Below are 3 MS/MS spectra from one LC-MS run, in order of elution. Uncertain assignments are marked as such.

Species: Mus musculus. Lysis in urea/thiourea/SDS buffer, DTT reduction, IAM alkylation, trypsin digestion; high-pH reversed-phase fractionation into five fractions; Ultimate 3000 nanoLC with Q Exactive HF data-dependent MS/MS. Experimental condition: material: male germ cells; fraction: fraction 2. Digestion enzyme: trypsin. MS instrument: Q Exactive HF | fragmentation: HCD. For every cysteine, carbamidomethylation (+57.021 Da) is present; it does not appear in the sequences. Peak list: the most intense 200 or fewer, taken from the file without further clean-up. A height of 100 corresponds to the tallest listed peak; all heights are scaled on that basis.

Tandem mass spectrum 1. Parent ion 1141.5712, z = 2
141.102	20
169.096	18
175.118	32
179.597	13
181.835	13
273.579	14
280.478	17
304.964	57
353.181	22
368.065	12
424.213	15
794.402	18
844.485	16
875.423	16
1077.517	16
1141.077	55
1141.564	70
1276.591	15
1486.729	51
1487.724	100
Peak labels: -
Top hit: unassigned

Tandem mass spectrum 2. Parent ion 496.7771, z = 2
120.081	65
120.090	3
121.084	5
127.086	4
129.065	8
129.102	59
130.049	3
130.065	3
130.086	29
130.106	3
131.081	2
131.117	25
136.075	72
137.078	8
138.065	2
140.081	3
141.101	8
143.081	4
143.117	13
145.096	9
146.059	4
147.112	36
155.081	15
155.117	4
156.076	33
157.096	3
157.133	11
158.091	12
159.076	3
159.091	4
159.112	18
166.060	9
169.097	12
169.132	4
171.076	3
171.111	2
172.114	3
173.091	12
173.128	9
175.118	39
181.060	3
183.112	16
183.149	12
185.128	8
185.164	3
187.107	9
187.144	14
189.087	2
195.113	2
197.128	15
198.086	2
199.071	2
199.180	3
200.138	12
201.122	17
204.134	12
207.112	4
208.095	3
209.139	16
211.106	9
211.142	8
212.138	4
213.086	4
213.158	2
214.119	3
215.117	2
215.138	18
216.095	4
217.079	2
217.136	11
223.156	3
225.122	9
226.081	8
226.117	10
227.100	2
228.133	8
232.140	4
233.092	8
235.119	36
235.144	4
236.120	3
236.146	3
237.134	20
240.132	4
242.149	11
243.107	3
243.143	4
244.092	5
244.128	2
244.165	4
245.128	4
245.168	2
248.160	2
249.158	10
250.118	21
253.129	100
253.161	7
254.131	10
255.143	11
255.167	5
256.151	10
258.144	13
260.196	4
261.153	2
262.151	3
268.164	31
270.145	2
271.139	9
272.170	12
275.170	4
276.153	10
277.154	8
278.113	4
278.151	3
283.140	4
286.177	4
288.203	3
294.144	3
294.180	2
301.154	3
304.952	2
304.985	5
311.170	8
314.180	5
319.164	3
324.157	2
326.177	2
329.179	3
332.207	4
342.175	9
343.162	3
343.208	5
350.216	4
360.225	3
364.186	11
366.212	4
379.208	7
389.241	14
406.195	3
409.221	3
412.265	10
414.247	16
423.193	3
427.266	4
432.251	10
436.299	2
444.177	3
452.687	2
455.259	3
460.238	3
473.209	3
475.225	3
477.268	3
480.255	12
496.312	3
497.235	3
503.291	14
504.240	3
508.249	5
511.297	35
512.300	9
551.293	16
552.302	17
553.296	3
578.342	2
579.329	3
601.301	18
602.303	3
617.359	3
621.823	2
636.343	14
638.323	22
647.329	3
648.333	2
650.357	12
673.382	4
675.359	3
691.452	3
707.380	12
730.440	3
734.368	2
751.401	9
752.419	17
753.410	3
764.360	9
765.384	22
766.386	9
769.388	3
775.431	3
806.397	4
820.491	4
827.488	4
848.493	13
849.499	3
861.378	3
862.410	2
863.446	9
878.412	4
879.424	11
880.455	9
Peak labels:
y1	147.112
y2	276.153
y4	579.329
y5	636.343
b2	258.144
y1-H2O	129.102
y1-NH3	130.086
y3-NH3	406.195
b2-H2O	240.132
imm(F)	120.081
imm(F)+i	121.084
Top hit: KEVGRFEK (doubtful)
Looks chimeric with: IQSIYLEK (2+, m/z 497.28): b2 242.149, b3 329.179, y3 389.241, y4 552.302, y6 752.419

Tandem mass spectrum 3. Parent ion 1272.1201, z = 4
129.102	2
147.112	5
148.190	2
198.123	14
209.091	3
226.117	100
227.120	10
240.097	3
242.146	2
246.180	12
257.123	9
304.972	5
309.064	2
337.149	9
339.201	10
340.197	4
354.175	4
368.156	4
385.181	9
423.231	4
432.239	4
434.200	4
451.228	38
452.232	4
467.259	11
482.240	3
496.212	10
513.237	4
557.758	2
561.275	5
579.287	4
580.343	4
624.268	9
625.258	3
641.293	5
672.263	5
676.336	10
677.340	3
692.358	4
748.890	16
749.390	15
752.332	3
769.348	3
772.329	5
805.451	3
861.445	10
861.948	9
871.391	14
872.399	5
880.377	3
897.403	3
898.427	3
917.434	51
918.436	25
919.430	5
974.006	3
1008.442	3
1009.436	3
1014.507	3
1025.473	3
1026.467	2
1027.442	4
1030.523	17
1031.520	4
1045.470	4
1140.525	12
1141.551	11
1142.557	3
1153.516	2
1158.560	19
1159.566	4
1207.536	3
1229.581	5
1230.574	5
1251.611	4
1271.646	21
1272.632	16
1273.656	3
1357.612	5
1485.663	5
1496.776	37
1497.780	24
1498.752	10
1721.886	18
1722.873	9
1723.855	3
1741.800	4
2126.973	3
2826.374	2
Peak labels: -
Top hit: no peptide assigned